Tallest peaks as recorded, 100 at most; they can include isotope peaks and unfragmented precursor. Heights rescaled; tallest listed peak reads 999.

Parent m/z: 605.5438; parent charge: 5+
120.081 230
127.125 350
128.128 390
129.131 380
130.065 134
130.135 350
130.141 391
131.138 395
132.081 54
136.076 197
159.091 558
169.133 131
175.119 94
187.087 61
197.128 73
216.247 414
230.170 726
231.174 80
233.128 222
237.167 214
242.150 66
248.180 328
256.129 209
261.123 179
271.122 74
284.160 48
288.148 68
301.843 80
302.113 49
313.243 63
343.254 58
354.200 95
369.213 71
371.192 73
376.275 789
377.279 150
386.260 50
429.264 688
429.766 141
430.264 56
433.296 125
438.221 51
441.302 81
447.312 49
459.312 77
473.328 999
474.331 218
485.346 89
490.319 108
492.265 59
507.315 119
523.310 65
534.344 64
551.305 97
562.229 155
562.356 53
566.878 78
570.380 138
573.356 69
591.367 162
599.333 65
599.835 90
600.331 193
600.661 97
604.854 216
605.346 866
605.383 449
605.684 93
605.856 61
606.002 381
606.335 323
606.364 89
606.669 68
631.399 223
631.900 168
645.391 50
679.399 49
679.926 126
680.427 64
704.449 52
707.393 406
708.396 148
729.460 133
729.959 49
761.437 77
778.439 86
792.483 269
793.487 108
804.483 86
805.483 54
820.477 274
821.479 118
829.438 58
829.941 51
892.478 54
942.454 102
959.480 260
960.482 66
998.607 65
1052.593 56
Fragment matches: 376.28 (y(1) +K(tmt)), 473.33 (y(2) +P), 237.17 (y(2)^2+), 998.61 (y(7)), 438.22 (b(4)), 551.31 (b(5) +L), 707.39 (b(7) +VG), 354.20 (b(7)^2+), 820.48 (b(8) +I), 523.31 (a(5)), 679.40 (a(7)), 792.48 (a(8)), 284.16 (int. PVS), 562.23 (int. PYWD), 645.39 (int. WTK(tmt)), 136.08 (immonium Y), 159.09 (immonium W), 230.17 (tag ion), 127.13 (reporter ion), 128.13 (reporter ion), 129.13 (reporter ion), 130.14 (reporter ion), 130.14 (reporter ion), 131.14 (reporter ion), 231.17 (tag ion M+1), 377.28 (y(1) M+1), 474.33 (y(2) M+1), 708.40 (b(7) M+1), 793.49 (a(8) M+1), 821.48 (b(8) M+1)
Ranking: {"RHGSLVGIPYWDWTK(tmt)PVSELPK(tmt)": 0.90}
Modified residues: a TMT 6/10/11-plex tag on K15 and a TMT 6/10/11-plex tag on K22
Formula: C137[13C]8H221N33[15N]2O35
Precursor error: +0.9 ppm
Intensity explained: 46%
Source protein: Hemocyanin type 1 (A0A7R6RYX0)
Protein positions: 1765-1786
Measured neutral mass: 3022.683 Da
Order not shown by the fragments: R1-S4, V6-G7, P9-K15, P16-L20

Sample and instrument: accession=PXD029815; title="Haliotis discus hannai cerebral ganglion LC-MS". Sampled organism(s): Haliotis discus hannai. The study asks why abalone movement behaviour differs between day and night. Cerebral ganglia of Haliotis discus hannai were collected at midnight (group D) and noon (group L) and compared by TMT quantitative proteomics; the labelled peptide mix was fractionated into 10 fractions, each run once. Experimental condition: run type: fraction series; material: cerebral ganglion; time of day: 00:00 (group D) and 12:00 (group L) mixed in TMT set. Peptides were generated by digestion with trypsin. Mass spectrometer: LTQ FT. Fragmentation method: HCD.